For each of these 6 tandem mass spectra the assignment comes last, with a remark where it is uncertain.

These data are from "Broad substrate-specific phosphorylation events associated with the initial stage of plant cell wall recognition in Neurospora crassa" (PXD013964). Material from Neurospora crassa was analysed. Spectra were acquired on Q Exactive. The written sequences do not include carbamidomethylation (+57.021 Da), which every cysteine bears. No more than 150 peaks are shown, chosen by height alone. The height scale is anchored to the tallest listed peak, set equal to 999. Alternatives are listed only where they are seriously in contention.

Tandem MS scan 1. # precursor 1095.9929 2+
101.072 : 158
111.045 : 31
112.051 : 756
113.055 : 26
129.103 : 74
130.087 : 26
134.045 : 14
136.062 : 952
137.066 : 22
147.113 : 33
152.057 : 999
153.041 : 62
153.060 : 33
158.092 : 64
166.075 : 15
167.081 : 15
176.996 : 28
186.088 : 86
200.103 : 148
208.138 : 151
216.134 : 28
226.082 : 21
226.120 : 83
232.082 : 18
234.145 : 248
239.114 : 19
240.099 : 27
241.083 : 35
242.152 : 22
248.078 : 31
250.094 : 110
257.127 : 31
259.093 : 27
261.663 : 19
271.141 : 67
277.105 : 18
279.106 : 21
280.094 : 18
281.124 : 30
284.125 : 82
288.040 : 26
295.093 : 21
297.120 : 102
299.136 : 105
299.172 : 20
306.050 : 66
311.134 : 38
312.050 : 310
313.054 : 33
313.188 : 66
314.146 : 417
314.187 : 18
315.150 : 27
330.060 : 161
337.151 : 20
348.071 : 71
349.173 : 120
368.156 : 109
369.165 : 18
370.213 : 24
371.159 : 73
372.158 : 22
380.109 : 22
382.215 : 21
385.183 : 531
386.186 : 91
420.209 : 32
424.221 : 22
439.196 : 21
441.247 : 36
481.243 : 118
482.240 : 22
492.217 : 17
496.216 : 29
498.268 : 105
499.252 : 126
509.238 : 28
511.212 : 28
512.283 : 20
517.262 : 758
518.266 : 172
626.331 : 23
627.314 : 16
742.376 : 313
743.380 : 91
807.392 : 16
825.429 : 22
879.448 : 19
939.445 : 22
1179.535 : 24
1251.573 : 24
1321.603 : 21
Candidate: NAQAIQQAAGNSS(+79.97)QPQPADSK
Assignment confidence: 70%
Alternative assignments: NAQAIQQAAGNS(+79.97)SQPQPADSK - 25%
Peak annotations, taking the likeliest candidate:
147.113 y1
234.145 y2
349.173 y3
420.209 y4
517.262 y5
742.376 y7
186.088 b2
314.146 b3
385.183 b4
498.268 b5
626.331 b6
825.429 b8
129.103 y1-H2O
130.087 y1-NH3
216.134 y2-H2O
499.252 y5-H2O
627.314 y6-H2O
297.120 b3-NH3
368.156 b4-NH3
481.243 b5-NH3
158.092 a2
200.103 AAG internal
271.141 AQA internal
284.125 PAD internal
313.188 QAI internal
370.213 IQQ internal
371.159 PADS internal
441.247 QAIQ internal
509.238 PQPAD internal
101.072 imm(Q)
314.187 QAI internal 13C
315.150 b3 13C
369.165 b4-NH3 13C
372.158 PADS internal 13C
386.186 b4 13C
482.240 b5-NH3 13C
518.266 y5 13C
743.380 y7 13C

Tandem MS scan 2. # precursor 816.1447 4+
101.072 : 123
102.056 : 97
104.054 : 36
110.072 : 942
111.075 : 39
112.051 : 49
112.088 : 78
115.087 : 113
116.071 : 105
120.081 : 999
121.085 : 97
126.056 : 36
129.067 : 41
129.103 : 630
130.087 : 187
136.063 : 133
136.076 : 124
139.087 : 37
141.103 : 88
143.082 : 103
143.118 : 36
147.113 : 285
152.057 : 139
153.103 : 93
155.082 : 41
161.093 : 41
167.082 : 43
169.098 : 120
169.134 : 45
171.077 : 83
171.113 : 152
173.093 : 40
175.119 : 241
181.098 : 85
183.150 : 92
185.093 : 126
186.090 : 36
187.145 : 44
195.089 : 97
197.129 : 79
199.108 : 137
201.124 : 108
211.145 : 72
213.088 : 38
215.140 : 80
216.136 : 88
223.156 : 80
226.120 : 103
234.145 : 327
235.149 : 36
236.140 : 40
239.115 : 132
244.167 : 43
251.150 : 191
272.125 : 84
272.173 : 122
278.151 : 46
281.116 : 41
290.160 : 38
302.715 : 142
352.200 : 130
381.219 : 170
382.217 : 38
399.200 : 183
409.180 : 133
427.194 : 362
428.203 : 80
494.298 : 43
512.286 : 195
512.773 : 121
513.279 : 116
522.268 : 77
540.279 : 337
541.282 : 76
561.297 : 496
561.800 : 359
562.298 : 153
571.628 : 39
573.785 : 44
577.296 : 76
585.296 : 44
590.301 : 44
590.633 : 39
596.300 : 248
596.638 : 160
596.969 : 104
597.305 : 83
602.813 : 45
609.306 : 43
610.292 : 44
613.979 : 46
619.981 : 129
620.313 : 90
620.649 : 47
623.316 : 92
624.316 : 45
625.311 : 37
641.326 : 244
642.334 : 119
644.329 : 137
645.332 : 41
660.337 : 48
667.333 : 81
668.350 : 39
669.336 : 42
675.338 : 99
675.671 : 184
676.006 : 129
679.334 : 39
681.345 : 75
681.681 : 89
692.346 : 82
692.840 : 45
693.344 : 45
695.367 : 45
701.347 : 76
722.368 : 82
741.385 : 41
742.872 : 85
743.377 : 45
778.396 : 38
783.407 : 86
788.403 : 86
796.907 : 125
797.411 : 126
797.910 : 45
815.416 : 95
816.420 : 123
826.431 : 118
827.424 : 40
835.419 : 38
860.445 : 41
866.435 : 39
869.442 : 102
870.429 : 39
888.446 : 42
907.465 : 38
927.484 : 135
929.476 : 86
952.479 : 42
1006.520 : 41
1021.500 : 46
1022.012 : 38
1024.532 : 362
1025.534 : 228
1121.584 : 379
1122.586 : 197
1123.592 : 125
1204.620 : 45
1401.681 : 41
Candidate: not identified

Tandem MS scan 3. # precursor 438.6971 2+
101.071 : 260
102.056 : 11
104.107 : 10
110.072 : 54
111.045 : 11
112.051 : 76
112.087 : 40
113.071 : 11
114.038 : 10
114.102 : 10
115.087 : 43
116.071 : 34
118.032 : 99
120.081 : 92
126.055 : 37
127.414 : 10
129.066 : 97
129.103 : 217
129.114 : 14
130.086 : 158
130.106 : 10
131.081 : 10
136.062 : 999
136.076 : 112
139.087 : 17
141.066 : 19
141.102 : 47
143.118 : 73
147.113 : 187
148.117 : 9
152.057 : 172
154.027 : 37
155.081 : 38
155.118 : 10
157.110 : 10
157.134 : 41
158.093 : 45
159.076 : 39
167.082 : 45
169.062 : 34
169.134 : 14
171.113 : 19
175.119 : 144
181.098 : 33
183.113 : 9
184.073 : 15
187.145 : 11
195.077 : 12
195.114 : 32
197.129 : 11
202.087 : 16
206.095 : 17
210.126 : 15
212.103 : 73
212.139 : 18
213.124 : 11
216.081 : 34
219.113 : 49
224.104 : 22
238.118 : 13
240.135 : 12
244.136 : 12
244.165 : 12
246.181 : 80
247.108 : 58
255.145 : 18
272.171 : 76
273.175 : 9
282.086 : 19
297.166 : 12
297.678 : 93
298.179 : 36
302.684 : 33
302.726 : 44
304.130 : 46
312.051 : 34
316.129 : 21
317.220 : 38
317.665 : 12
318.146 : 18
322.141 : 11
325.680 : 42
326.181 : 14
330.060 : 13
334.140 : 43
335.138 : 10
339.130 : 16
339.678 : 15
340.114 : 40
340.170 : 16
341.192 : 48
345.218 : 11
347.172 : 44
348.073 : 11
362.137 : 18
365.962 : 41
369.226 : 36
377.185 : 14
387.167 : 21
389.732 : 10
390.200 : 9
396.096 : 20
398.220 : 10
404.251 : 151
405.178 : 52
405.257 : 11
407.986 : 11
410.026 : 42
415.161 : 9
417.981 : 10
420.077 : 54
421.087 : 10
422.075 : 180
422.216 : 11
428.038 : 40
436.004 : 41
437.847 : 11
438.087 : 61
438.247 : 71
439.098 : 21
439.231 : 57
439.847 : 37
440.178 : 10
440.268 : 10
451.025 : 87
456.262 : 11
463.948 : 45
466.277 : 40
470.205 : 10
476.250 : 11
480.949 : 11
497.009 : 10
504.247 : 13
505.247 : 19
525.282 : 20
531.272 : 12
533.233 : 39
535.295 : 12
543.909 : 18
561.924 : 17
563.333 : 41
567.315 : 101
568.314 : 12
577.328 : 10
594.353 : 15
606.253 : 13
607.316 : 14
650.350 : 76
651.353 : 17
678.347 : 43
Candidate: GAT(+79.97)YSAVK
Assignment confidence: 99%
Alternative assignments: none close
Peak annotations:
147.113 y1
246.181 y2
317.220 y3
404.251 y4
567.315 y5
129.066 b2
129.103 y1-H2O
130.086 y1-NH3
650.350 y6-H3PO4
325.680 y6-H3PO4++
212.103 b3-H3PO4
533.233 b6-H3PO4
101.071 a2
282.086 a3
304.130 YSA-H2O internal
322.141 YSA internal
136.076 imm(Y)
130.106 y1-H2O 13C
148.117 y1 13C
326.181 y6-H3PO4++ 13C
405.257 y4 13C
568.314 y5 13C
651.353 y6-H3PO4 13C

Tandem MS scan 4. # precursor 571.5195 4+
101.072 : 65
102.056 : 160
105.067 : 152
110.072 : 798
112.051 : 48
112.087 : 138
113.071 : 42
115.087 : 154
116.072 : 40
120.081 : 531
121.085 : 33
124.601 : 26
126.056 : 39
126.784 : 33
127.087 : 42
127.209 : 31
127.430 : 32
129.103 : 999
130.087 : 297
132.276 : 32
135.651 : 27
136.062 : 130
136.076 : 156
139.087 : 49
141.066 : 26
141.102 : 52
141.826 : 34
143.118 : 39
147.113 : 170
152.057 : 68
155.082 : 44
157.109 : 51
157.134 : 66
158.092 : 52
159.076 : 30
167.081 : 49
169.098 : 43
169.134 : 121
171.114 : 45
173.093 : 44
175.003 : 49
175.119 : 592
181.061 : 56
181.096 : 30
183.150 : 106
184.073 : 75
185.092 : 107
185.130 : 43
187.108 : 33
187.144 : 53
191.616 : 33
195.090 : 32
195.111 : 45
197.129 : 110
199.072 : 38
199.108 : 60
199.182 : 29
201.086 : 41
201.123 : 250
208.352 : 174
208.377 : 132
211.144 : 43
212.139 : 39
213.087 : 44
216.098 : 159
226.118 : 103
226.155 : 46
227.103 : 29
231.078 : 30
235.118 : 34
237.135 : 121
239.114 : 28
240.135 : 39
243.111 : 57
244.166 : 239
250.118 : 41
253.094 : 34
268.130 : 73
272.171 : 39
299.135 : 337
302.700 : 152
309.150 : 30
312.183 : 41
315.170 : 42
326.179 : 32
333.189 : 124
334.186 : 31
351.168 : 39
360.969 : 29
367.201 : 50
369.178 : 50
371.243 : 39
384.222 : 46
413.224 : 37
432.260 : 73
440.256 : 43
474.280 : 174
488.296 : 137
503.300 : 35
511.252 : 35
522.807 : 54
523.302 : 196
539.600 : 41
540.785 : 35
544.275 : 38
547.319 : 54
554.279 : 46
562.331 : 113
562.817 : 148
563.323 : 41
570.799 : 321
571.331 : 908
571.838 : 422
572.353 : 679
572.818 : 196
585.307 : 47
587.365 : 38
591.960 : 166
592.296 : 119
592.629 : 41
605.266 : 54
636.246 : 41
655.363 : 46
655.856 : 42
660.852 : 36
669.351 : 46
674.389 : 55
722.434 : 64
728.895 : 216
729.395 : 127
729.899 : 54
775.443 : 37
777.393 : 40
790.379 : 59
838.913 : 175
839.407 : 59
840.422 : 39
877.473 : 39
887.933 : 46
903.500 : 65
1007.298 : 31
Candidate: SQT(+79.97)IPPSGEHHEQTSVANKR
Assignment confidence: 95%
Alternative assignments: none close
Peak annotations:
175.119 y1
488.296 y4
587.365 y5
674.389 y6
775.443 y7
903.500 y8
585.307 y10++
790.379 y14++
838.913 y15++
591.960 y16+++
216.098 b2
157.109 y1-H2O
158.092 y1-NH3
199.072 b2-NH3
299.135 b3-H3PO4
605.266 PPSGEH internal
101.072 imm(Q)
102.056 imm(E)
110.072 imm(H)
112.087 imm(R-NH3)
592.296 y16+++ 13C
592.629 y16+++ 13C2
839.407 y15++ 13C

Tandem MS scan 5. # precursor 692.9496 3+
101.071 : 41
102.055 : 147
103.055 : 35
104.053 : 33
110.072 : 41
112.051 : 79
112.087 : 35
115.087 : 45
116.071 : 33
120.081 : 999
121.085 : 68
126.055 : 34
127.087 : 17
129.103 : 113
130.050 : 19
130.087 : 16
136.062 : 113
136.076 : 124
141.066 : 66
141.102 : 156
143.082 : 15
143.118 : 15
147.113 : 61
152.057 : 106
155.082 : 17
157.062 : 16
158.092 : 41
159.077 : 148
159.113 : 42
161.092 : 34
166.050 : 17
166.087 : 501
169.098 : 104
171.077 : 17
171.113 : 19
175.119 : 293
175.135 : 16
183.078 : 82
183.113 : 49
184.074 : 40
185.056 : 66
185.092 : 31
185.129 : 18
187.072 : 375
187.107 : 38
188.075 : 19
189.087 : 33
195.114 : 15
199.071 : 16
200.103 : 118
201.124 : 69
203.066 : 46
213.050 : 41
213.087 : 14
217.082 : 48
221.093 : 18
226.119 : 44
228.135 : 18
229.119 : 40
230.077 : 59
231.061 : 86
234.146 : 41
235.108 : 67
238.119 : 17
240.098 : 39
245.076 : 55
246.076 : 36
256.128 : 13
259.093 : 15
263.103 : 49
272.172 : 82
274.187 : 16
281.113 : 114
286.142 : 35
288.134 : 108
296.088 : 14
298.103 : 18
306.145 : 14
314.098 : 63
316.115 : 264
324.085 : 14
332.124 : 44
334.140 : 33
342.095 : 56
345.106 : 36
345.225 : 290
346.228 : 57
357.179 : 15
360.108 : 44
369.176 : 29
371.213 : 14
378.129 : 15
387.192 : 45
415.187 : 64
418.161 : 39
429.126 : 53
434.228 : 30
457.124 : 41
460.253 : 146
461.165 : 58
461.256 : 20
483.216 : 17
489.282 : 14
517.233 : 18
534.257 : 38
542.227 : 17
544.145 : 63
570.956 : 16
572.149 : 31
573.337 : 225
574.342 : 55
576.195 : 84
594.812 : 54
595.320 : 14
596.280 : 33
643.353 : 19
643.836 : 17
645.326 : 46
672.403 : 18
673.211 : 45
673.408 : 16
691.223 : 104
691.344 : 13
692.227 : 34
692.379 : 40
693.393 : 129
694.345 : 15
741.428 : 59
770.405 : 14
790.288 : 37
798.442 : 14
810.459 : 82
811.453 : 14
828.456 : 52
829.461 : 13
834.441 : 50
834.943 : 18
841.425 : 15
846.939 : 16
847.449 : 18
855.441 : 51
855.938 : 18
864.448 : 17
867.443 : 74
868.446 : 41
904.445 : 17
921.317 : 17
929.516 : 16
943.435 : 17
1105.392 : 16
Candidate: not identified

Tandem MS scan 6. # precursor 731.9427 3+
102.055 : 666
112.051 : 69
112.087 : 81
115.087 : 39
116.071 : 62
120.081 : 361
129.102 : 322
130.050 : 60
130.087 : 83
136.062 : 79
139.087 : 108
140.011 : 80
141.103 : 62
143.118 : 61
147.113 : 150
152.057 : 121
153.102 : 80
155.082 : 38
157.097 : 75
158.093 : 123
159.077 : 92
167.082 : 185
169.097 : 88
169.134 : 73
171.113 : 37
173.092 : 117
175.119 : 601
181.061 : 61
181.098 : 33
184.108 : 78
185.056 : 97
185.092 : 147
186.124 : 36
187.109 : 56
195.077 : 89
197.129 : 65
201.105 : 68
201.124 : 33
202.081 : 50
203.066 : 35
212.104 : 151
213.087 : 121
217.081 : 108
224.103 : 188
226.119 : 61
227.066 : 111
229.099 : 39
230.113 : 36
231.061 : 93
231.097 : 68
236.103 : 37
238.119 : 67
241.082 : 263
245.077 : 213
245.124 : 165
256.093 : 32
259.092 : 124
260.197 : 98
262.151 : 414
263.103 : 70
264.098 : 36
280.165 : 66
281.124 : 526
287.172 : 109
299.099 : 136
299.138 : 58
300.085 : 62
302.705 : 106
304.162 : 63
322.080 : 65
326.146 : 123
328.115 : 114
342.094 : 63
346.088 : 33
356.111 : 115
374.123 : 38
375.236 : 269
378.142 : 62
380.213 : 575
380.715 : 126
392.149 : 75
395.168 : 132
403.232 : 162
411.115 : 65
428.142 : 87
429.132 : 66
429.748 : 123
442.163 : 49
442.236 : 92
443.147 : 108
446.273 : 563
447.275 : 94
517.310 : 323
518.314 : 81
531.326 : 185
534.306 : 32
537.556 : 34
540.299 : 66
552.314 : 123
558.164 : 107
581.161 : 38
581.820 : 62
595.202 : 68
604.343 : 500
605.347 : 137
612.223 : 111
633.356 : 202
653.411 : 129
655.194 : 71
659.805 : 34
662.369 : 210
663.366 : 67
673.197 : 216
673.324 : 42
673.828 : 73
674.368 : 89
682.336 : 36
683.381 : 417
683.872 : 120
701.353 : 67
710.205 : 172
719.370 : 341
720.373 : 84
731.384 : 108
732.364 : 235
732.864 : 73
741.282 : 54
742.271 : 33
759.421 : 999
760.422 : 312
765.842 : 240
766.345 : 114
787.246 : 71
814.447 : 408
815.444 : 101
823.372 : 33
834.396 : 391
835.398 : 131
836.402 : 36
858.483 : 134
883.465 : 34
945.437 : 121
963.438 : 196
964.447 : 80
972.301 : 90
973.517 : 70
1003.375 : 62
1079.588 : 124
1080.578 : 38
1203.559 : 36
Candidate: none found